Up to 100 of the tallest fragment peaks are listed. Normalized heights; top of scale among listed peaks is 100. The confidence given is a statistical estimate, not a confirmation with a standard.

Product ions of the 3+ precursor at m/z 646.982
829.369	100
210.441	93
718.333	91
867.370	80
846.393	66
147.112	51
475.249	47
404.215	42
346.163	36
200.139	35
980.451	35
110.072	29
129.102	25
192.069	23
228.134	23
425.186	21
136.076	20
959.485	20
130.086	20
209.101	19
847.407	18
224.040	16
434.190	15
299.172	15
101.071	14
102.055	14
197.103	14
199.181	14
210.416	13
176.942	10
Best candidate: AHHYQTELIQNEAGGE(+14.02)K
Assignment confidence: 85%
Bonds covered: 9 of 16; Species: Bacillus subtilis; Precursor neutral mass: 1937.924 Da
Marked peaks:
829.369 → y8-NH3
718.333 → y7
867.370 → b7
846.393 → y8
147.112 → y1
475.249 → y5
404.215 → y4
346.163 → b3
980.451 → b8
110.072 → imm. H
129.102 → y1-H2O
425.186 → b7-H2O 2+
136.076 → imm. Y
959.485 → y9
130.086 → y1-NH3
209.101 → b2
434.190 → b7 2+
101.071 → imm. Q
102.055 → imm. E

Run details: Sample source (organism): Bacillus subtilis subsp. subtilis str. 168. Recorded for this sample: strain: 168. Cleavage enzyme: trypsin. The spectra were recorded on Q Exactive.